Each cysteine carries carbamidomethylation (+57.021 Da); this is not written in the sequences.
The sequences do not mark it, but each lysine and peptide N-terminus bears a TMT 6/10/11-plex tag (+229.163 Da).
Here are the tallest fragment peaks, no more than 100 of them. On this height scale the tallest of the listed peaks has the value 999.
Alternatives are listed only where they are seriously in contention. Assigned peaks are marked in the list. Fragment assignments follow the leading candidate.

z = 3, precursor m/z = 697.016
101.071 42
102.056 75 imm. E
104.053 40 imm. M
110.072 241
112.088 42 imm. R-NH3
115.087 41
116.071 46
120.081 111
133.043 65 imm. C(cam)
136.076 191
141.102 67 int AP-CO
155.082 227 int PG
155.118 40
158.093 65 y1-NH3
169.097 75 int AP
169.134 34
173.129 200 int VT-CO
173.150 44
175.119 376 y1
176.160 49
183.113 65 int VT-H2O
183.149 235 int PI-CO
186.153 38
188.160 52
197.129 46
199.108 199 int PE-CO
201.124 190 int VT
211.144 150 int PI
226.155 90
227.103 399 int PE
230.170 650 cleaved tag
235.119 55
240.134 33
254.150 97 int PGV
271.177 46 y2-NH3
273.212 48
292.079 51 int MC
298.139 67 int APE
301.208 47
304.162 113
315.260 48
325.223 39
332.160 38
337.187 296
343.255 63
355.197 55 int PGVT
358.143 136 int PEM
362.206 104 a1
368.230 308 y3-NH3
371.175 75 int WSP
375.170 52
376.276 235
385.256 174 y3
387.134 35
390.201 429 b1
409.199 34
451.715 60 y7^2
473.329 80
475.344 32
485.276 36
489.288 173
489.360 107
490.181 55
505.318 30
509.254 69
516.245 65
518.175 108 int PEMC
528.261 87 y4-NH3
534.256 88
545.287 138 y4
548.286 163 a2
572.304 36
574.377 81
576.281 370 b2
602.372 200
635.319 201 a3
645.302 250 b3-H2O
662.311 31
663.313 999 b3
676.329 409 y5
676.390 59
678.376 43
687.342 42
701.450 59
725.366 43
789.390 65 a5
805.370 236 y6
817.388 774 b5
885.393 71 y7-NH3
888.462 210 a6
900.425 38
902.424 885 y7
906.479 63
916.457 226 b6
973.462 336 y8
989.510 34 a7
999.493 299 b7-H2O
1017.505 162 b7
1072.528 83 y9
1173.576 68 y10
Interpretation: CWSPGVTVAPEMCPIR (prob. 99%)
Mods: only the fixed ones
Chemical formula: C88[13C]4H146N23[15N]O25S3
Share of listed intensity explained: 75%
Bond coverage: 13 of 15
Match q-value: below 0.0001
Species: Mus musculus
Stretches of unproven order: P4-G5, P14-I15

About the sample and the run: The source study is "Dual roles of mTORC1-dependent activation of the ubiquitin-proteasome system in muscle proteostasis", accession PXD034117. Source species: Mus musculus. The sample: material: skeletal muscle. enzyme=trypsin. The experiment used Q Exactive HF as its mass spectrometer.